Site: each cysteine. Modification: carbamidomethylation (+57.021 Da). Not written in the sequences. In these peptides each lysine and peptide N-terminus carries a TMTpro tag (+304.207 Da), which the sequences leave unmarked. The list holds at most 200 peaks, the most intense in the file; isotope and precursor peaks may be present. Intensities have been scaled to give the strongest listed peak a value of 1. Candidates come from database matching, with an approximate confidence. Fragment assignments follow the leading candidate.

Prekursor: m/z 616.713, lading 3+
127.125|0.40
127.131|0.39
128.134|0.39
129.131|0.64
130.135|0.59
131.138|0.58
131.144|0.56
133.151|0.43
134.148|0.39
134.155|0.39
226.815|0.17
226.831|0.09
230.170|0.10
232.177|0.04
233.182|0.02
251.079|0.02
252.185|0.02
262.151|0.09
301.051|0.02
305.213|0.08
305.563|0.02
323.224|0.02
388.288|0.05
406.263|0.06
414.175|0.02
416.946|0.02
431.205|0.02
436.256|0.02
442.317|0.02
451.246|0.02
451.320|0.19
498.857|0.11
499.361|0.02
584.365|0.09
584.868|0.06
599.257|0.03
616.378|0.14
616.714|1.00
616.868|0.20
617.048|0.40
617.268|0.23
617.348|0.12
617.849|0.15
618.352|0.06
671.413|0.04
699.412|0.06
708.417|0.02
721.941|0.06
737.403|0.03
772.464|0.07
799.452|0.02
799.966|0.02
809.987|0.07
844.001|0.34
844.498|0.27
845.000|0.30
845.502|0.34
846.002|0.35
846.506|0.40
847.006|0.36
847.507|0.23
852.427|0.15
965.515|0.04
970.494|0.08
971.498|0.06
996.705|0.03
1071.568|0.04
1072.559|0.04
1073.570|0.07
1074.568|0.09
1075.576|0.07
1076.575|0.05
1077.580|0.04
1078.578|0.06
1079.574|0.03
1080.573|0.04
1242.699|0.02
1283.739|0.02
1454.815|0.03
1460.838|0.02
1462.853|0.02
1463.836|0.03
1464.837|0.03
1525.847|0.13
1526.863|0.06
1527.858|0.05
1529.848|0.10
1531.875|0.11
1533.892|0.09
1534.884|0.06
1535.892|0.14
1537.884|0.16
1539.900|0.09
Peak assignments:
m/z 127.13: tag reporter
m/z 127.13: tag reporter
m/z 128.13: tag reporter
m/z 129.13: tag reporter
m/z 130.14: tag reporter
m/z 131.14: tag reporter
m/z 131.14: tag reporter
m/z 133.15: tag reporter
m/z 134.15: tag reporter
m/z 134.16: tag reporter
m/z 305.21: tag ion
m/z 406.26: b1+
m/z 442.32: y2++
m/z 451.32: y1+
m/z 498.86: y3++
m/z 499.36: y3++ isotope
m/z 616.71: precursor+++
m/z 617.05: precursor+++ isotope
m/z 671.41: y6++
m/z 699.41: b7++
m/z 721.94: y7++
m/z 737.40: b4+
m/z 852.43: b5+
m/z 965.52: b6+
m/z 996.71: y3+
Proposed peptide: TTTEDLKK (prob. 99%)
Modifications: only the fixed ones | Chemical formula: C63[13C]21H145N13[15N]6O25 | Share of listed intensity explained: 52% | Bonds covered: 6 of 7 | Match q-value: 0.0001 | From protein: Transcriptional regulator, LysR family (Bd3229, Q6MID3) | Precursor neutral mass: 1847.117 Da

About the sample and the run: Taxonomy: Bdellovibrio bacteriovorus HD100. Experimental condition: strain: HD100 and K-12 MG1655; material: cell pellet; genotype: wild type; medium: Ca/HEPES buffer. Enzymatic digestion was performed using trypsin. Instrument used: Orbitrap Fusion Lumos.